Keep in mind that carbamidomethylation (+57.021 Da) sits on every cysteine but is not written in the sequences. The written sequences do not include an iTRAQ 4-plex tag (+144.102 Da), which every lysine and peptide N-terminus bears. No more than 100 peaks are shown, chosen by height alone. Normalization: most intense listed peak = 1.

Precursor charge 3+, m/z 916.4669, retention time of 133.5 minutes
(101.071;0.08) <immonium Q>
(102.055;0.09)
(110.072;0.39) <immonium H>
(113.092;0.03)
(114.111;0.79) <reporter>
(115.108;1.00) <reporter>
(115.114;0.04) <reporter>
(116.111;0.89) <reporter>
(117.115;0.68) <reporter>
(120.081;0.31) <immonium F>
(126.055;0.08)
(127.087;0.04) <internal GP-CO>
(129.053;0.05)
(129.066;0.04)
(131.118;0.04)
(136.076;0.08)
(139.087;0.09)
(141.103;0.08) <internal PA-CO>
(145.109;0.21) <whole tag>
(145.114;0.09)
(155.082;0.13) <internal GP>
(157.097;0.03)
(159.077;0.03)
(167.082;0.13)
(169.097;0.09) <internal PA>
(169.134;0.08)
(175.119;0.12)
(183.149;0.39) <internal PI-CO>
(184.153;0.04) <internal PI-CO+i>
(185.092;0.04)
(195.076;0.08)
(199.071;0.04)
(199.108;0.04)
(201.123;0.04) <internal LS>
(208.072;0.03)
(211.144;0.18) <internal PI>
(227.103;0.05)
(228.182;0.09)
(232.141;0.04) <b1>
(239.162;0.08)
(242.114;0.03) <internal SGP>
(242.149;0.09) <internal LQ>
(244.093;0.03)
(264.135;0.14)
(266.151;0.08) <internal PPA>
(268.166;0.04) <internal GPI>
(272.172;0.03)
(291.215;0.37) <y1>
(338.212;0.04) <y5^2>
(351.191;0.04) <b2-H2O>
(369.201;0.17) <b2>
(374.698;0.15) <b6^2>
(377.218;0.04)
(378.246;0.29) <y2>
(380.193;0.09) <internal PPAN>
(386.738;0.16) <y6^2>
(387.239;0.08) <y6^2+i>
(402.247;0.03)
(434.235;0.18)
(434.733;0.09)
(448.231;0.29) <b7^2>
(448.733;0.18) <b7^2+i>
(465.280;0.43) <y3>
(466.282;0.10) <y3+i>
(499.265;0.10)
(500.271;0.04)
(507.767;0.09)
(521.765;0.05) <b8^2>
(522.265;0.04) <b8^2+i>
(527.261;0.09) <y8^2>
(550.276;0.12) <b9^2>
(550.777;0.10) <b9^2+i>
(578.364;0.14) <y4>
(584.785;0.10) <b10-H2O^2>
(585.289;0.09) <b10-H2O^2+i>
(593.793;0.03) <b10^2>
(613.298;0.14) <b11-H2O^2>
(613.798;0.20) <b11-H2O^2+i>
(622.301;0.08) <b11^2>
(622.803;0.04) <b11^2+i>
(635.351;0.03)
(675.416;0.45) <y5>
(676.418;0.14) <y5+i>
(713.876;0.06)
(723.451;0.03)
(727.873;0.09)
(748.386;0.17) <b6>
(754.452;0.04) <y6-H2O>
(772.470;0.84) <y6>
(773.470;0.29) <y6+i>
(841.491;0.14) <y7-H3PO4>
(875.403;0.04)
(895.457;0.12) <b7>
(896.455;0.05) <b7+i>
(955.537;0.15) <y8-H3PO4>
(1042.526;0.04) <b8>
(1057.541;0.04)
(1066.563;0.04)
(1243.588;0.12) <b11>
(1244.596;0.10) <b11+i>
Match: SHPPANFFGSGPILQNS(+79.97)PPLSSK
Certainty: very high, 99%
Elemental formula: C116[13C]6H188N31[15N]2O37P | Calculated mass: 2746.3724 Da | Explained intensity: 82% | From protein: Transforming acidic coiled-coil-containing protein 1 (Tacc1, Q6Y685) | Residues: 385-407 | Organism: Mus musculus | Neutral mass: 2746.379 Da

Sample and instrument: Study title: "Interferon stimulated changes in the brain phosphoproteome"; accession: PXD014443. The sample derives from Mus musculus. Experimental condition: material: primary astrocytes; extract: singly phosphorylated peptides; fraction: 2. The proteins were cleaved with trypsin. Instrument of acquisition: Q Exactive.